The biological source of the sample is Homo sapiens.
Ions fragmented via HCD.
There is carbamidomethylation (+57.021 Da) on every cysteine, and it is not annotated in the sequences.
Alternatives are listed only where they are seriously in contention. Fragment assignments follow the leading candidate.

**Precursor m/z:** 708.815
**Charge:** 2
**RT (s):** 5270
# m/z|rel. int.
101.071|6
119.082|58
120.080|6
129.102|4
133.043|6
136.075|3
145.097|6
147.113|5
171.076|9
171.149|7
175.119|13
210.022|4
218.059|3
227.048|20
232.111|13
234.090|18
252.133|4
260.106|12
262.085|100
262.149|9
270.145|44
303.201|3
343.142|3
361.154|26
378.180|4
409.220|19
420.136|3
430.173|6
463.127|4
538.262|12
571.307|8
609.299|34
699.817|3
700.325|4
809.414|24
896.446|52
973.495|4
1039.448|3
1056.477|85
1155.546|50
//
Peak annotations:
- y1 +R, 175.12
- y2 +S, 262.15
- y3 +F, 409.22
- y4 +E, 538.26
- y5 +A, 609.30
- y7 +TV, 809.41
- y8 +S, 896.45
- y9 +C, 1056.48
- y10 +V, 1155.55
- b2 +TC, 262.09
- b3 +V, 361.15
- y9-17, 1039.45
- b3-18, 343.14
- a2, 234.09
- precursor-18^2+, 699.82
- internal CV-28, 232.11
- internal CV, 260.11
- internal CVC, 420.14
- immonium F, 120.08
- immonium C(cam), 133.04
- precursor-18^2+ isotope, 700.33
Shortlist:
- TCVCSTVAEFSR	0.99
Modifications: only the fixed ones | Intensity explained: 71% | Bond coverage: 9 of 11 | Protein: Mucin-2 (MUC2, Q02817) | Position in protein: 262-273 | Residues the ladder does not order: T1-C2, T6-V7